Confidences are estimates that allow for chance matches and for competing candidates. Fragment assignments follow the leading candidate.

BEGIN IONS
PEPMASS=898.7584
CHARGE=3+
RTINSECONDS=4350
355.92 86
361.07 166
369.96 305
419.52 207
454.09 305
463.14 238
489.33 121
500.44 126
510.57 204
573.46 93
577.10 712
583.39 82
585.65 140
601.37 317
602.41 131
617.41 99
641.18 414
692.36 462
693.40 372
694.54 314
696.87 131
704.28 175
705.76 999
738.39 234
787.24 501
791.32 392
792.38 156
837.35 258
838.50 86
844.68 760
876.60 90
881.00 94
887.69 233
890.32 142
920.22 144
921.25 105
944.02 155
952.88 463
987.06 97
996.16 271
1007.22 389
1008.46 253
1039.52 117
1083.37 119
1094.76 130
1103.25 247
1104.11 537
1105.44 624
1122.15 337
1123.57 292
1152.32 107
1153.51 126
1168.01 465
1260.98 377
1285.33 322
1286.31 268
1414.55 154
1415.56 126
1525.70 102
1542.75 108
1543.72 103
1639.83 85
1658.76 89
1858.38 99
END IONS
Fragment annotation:
  361.07 y2 +WR
  489.33 y3 +Q
  617.41 y4 +Q
  704.28 y5 +S
  791.32 y6 +S
  920.22 y7 +E
  1007.22 y8 +S
  1122.15 y9 +D
  1285.33 y10 +Y
  1414.55 y11 +E
  601.37 b4
  738.39 b5 +H
  369.96 b5++
  837.35 b6 +V
  419.52 b6++
  463.14 b7++ +S
  1152.32 b9 +LD
  577.10 b9++
  641.18 b10++ +Q
  705.76 b11++ +E
  787.24 b12++ +Y
  844.68 b13++ +D
  887.69 b14++ +S
  952.88 b15++ +E
  996.16 b16++ +S
  1039.52 b17++ +S
  1103.25 b18++ +Q
  1168.01 b19++ +Q
  1260.98 b20++ +W
  987.06 b16-H2O++
  602.41 b4 isotope
  792.38 y6 isotope
  838.50 b6 isotope
  921.25 y7 isotope
  1286.31 y10 isotope
  1415.56 y11 isotope
Matches:
1. [TMT6plex]-QAATHVSLDQEYDSESSQQWR 0.98
Modifications: a TMT 6/10/11-plex tag on the N-terminus; Formula: C111[13C]4H173N32[15N]O42; Monoisotopic mass: 2693.2520 Da; Precursor error: +0.5 ppm; Intensity explained: 66%; Bonds covered: 16 of 20; Protein match: Trafficking protein particle complex subunit 8 (TRAPPC8, Q9Y2L5); Position in protein: 691-711; Protein's organism: Homo sapiens

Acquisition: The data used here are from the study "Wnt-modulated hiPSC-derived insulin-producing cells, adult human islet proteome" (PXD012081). Species sampled: Homo sapiens. Digestion of the proteins employed trypsin. Instrument: Orbitrap Fusion, CID. Fragment masses are of low resolution, good to about 0.5 m/z.